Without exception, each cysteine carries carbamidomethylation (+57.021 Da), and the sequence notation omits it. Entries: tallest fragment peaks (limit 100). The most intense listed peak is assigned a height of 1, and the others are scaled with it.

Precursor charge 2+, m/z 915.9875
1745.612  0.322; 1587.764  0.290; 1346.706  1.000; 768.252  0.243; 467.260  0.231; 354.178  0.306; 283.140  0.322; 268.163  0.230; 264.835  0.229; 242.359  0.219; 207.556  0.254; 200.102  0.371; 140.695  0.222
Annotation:
1346.706 → y12
200.102 → b2 +AQ
354.178 → b4-H2O
467.260 → b5-H2O
Sequence: AQATIPLLGYVVDDMPK (uncertain, 60%)

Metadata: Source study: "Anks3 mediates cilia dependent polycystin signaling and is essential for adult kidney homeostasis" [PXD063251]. organism=Mus musculus. Experimental condition: strain: Pkd1 flox/flox; Pax8rtTA; TetOCre; material: primary kidney cell culture; extract: anti-Anks3 immunoprecipitate, 75 kDa gel band. Proteolytic enzyme: trypsin. Acquisition was done on Q Exactive Plus.